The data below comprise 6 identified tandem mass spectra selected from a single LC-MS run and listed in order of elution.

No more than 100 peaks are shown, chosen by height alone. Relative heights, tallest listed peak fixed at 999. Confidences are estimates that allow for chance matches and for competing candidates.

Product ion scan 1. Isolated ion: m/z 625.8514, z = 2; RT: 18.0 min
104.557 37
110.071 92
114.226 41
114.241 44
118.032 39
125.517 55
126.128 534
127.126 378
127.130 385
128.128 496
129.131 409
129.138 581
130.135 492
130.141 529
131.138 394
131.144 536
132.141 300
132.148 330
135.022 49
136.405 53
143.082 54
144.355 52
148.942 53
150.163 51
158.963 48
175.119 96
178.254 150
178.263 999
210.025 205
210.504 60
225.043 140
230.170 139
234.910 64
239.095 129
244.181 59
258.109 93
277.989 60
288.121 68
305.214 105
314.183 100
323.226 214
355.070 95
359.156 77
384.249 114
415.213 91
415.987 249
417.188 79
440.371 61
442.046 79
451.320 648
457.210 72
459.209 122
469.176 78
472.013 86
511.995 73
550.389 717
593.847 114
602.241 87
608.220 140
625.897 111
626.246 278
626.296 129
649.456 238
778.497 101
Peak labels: 451.32 (y1 +K(+304.21)), 550.39 (y2 +V), 649.46 (y3 +V), 778.50 (y4 +E), 143.08 (b2 +AA), 258.11 (b3 +D), 359.16 (b4 +T), 602.24 (b6 +NE), 288.12 (ADT internal), 305.21 (tag ion), 126.13 (reporter), 127.13 (reporter), 127.13 (reporter), 128.13 (reporter), 129.13 (reporter), 129.14 (reporter), 130.14 (reporter), 130.14 (reporter), 131.14 (reporter), 131.14 (reporter), 132.14 (reporter), 132.15 (reporter)
Putative IDs:
1) AADTNEVVK(+304.21) 99%
Calculated mass: 1249.6839 Da; Mass error: +3.5 ppm; Protein match: Inositol polyphosphate-5-phosphatase A (Inpp5a, Q7TNC9)

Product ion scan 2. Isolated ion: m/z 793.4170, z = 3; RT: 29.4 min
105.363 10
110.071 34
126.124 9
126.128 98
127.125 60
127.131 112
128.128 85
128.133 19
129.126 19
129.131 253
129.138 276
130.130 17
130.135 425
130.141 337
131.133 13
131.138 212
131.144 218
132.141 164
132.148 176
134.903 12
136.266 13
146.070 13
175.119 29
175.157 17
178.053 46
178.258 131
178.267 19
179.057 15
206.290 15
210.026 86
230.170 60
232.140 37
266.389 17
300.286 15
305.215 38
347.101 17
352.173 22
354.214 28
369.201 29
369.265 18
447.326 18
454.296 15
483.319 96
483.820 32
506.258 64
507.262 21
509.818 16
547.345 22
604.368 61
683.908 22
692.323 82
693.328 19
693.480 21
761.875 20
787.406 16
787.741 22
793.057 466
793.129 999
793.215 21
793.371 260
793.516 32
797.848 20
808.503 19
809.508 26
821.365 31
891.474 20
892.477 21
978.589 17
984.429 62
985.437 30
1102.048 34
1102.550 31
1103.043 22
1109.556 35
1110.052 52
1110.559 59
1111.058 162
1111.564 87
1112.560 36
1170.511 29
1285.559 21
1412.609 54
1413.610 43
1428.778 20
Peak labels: 175.12 (y1 +R), 232.14 (y2 +G), 369.20 (y3 +H), 506.26 (y4 +H), 692.32 (y6 +GE), 821.37 (y7 +E), 984.43 (y8 +Y), 1170.51 (y9 +W), 1412.61 (y11 +QN), 369.27 (b1^2 +(+304.21)-K(+304.21)), 483.32 (b3^2 +ID), 547.35 (b4^2 +Q), 604.37 (b5^2 +N), 352.17 (y3-NH3), 787.41 (parent-NH3^3), 110.07 (immonium H), 305.22 (tag ion), 126.12 (reporter), 126.13 (reporter), 127.13 (reporter), 127.13 (reporter), 128.13 (reporter), 128.13 (reporter), 129.13 (reporter), 129.13 (reporter), 129.14 (reporter), 130.13 (reporter), 130.14 (reporter), 130.14 (reporter), 131.13 (reporter), 131.14 (reporter), 131.14 (reporter), 132.14 (reporter), 132.15 (reporter), 483.82 (b3^2 iso1), 507.26 (y4 iso1), 693.33 (y6 iso1), 787.74 (parent-NH3^3 iso1), 985.44 (y8 iso1), 1413.61 (y11 iso1)
Putative IDs:
1) (+304.21)-K(+304.21)IDQNWYEGEHHGR via the M+1 peak 99%
Calculated mass: 2376.2220 Da; Protein match: Sorbin and SH3 domain-containing protein 2 (Sorbs2, Q3UTJ2)

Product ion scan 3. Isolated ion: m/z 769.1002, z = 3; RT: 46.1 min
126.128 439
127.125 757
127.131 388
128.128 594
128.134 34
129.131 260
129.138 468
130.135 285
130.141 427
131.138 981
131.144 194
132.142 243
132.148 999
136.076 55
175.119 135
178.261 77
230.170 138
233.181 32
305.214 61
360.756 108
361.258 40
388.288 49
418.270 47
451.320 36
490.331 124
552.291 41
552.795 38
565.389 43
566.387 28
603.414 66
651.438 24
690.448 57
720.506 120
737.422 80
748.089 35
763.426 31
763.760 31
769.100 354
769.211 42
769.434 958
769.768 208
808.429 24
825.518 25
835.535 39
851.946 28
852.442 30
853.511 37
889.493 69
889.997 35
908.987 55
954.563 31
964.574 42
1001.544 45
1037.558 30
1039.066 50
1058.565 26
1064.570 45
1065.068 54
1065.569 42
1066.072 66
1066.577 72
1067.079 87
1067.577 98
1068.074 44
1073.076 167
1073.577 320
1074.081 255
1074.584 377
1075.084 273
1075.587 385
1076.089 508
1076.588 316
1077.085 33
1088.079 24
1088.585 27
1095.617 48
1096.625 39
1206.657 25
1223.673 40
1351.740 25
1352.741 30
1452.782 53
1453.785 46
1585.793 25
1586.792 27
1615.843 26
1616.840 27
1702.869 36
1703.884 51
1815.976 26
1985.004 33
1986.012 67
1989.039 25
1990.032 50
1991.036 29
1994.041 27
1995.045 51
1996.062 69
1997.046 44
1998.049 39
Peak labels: 175.12 (y1 +R), 720.51 (y3 +LK(+304.21)), 360.76 (y3^2), 835.54 (y4 +D), 418.27 (y4^2), 964.57 (y5 +E), 1095.62 (y6 +M), 1223.67 (y7 +Q), 1351.74 (y8 +Q), 1452.78 (y9 +T), 1615.84 (y10 +Y), 808.43 (y10^2), 1702.87 (y11 +S), 851.95 (y11^2), 1815.98 (y12 +L), 490.33 (b2 +GK(+304.21)), 603.41 (b3 +L), 690.45 (b4 +S), 853.51 (b5 +Y), 954.56 (b6 +T), 1585.79 (b11), 1206.66 (y7-NH3), 825.52 (a5), 763.43 (parent-NH3^3), 769.10 (parent^3), 136.08 (immonium Y), 305.21 (tag ion), 126.13 (reporter), 127.13 (reporter), 127.13 (reporter), 128.13 (reporter), 128.13 (reporter), 129.13 (reporter), 129.14 (reporter), 130.14 (reporter), 130.14 (reporter), 131.14 (reporter), 131.14 (reporter), 132.14 (reporter), 132.15 (reporter), 361.26 (y3^2 iso1), 763.76 (parent-NH3^3 iso1), 769.43 (parent^3 iso1), 769.77 (parent^3 iso2), 852.44 (y11^2 iso1), 1096.63 (y6 iso1), 1352.74 (y8 iso1), 1453.79 (y9 iso1), 1586.79 (b11 iso1), 1616.84 (y10 iso1), 1703.88 (y11 iso1)
Putative IDs:
1) GK(+304.21)LSYTQQMEDLK(+304.21)R 99%
Calculated mass: 2304.2757 Da; Mass error: +1.3 ppm; Protein match: Myosin-6 (Myh6, Q02566)

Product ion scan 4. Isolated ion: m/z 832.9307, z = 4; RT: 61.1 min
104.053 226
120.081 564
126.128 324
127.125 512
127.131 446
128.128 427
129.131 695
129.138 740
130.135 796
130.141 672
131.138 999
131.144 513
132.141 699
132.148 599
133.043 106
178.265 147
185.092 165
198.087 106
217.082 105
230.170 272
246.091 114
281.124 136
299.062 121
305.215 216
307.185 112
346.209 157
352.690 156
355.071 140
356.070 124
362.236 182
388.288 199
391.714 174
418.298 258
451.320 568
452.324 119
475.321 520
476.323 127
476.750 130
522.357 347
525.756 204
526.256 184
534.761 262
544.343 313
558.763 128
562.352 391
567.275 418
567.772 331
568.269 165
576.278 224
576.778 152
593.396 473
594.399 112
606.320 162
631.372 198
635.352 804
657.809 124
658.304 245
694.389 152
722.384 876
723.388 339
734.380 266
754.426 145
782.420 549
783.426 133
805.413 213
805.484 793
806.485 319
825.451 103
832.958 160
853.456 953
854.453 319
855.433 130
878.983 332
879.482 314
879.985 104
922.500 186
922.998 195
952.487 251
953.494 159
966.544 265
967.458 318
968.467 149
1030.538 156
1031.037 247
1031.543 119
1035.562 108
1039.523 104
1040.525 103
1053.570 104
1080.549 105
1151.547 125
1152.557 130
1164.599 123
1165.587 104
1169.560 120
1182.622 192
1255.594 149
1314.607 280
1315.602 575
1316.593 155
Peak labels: 451.32 (y1 +K(+304.21)), 522.36 (y2 +A), 593.40 (y3 +A), 878.98 (y10^2), 922.50 (y11^2 +S), 1030.54 (y13^2 +SE), 362.24 (b1 +(+304.21)-G), 475.32 (b2 +I), 562.35 (b3 +S), 722.38 (b4 +C(+57.02)), 1169.56 (b8), 544.34 (b3-H2O), 1151.55 (b8-H2O), 694.39 (a4), 855.43 (FK(+304.21)C(+57.02)D internal), 952.49 (PFK(+304.21)C(+57.02)D internal), 104.05 (immonium M), 120.08 (immonium F), 133.04 (immonium C(cam)), 305.22 (tag ion), 126.13 (reporter), 127.13 (reporter), 127.13 (reporter), 128.13 (reporter), 129.13 (reporter), 129.14 (reporter), 130.14 (reporter), 130.14 (reporter), 131.14 (reporter), 131.14 (reporter), 132.14 (reporter), 132.15 (reporter), 452.32 (y1 iso1), 476.32 (b2 iso1), 594.40 (y3 iso1), 723.39 (b4 iso1), 879.48 (y10^2 iso1), 879.99 (y10^2 iso2), 923.00 (y11^2 iso1), 953.49 (PFK(+304.21)C(+57.02)D internal iso1), 1031.04 (y13^2 iso1), 1031.54 (y13^2 iso2), 1152.56 (b8-H2O iso1)
Putative IDs:
1) (+304.21)-GISC(+57.02)MNTTVSESPFK(+304.21)C(+57.02)DPDAAK(+304.21) via the M+1 peak 99%
Calculated mass: 3326.6767 Da; Protein match: Inorganic pyrophosphatase (Ppa1, Q9D819)

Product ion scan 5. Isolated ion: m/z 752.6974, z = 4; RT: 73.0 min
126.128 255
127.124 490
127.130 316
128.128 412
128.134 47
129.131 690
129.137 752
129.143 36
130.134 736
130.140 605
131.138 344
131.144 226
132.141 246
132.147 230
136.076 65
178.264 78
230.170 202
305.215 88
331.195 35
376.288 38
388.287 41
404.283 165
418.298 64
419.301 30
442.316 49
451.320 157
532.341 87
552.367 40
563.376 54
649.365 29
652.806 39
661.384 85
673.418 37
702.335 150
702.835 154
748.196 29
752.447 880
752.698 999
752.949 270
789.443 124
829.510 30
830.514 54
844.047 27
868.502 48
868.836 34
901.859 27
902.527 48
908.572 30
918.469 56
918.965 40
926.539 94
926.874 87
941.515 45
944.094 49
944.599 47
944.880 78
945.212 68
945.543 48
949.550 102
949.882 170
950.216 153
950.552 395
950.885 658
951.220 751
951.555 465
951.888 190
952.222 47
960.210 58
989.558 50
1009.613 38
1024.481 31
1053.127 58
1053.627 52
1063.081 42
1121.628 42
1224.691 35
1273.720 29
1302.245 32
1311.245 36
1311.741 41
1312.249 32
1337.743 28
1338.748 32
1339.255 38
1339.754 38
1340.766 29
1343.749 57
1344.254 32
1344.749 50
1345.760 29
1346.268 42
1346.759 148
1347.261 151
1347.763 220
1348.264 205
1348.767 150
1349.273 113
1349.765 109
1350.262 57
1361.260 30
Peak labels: 451.32 (y1 +K(+304.21)), 442.32 (y2^2 +K(+304.21)), 563.38 (y4^2 +LE), 844.05 (y6^2 +K(+304.21)E), 908.57 (y7^2 +E), 944.09 (y8^2 +A), 1009.61 (y9^2 +M), 1053.13 (y10^2 +S), 1302.25 (y14^2), 868.50 (y14^3), 404.28 (b1 +(+304.21)-V), 532.34 (b2 +Q), 661.38 (b3 +E), 789.44 (b4 +Q), 902.53 (b5 +L), 989.56 (b6 +S), 941.52 (b11^2), 376.29 (a1), 748.20 (parent-NH3^4), 752.45 (parent^4), 305.22 (tag ion), 126.13 (reporter), 127.12 (reporter), 127.13 (reporter), 128.13 (reporter), 128.13 (reporter), 129.13 (reporter), 129.14 (reporter), 129.14 (reporter), 130.13 (reporter), 130.14 (reporter), 131.14 (reporter), 131.14 (reporter), 132.14 (reporter), 132.15 (reporter), 752.70 (parent^4 iso1), 752.95 (parent^4 iso2), 868.84 (y14^3 iso1), 944.60 (y8^2 iso1), 1053.63 (y10^2 iso1)
Putative IDs:
1) (+304.21)-VQEQLSMAEK(+304.21)ELEK(+304.21)K(+304.21) via the M+1 peak 99%
Calculated mass: 3005.7577 Da; Protein match: Leucine zipper transcription factor-like protein 1 (Lztfl1, Q9JHQ5)

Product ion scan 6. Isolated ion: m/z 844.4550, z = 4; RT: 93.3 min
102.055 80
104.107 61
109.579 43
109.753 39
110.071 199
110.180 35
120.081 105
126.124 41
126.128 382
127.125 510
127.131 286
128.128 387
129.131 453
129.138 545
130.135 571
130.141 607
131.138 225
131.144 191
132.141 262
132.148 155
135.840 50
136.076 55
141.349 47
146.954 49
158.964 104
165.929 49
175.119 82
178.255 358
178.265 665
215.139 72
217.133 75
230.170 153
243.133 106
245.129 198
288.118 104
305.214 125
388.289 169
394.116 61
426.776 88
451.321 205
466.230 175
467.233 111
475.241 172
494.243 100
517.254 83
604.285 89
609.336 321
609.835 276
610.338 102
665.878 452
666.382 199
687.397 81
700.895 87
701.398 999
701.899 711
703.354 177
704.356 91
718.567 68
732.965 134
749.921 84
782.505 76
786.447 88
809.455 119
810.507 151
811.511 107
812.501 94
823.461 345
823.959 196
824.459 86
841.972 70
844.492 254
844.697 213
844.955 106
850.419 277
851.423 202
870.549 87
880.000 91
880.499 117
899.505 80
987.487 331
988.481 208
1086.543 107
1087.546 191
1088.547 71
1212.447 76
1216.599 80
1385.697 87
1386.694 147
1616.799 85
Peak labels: 175.12 (y1 +R), 475.24 (y3 +HY), 604.29 (y4 +E), 703.35 (y5 +V), 850.42 (y6 +F), 987.49 (y7 +H), 494.24 (y7^2), 1086.54 (y8 +V), 1385.70 (y11 +GLE), 426.78 (b2^2 +(+304.21)-K(+304.21)D), 609.34 (b5^2 +YSD), 665.88 (b6^2 +L), 701.40 (b7^2 +A), 749.92 (b8^2 +P), 823.46 (b9^2 +F), 880.00 (b10^2 +I), 215.14 (IT internal), 217.13 (PF-CO internal), 243.13 (LE internal), 245.13 (PF internal), 288.12 (TEG internal), 102.06 (immonium E), 110.07 (immonium H), 120.08 (immonium F), 136.08 (immonium Y), 305.21 (tag ion), 126.12 (reporter), 126.13 (reporter), 127.13 (reporter), 127.13 (reporter), 128.13 (reporter), 129.13 (reporter), 129.14 (reporter), 130.14 (reporter), 130.14 (reporter), 131.14 (reporter), 131.14 (reporter), 132.14 (reporter), 132.15 (reporter), 609.84 (b5^2 iso1), 610.34 (b5^2 iso2), 666.38 (b6^2 iso1), 701.90 (b7^2 iso1), 704.36 (y5 iso1), 823.96 (b9^2 iso1), 824.46 (b9^2 iso2), 851.42 (y6 iso1), 880.50 (b10^2 iso1), 1087.55 (y8 iso1), 1088.55 (y8 iso2), 1386.69 (y11 iso1)
Putative IDs:
1) (+304.21)-K(+304.21)DYSDLAPFITEGLEVHFVEHYR via the M+1 peak 99%
Calculated mass: 3372.7640 Da; Protein match: Lon protease homolog, mitochondrial (Lonp1, Q8CGK3)

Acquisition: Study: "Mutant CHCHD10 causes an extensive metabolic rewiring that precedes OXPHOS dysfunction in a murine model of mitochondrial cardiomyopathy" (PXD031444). Species: Mus musculus. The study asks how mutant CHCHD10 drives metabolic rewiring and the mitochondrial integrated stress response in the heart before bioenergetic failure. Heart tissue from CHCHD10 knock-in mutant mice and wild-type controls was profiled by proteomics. The sample: material: heart. Proteolytic enzyme: trypsin. Instrument: Orbitrap Fusion Lumos, HCD.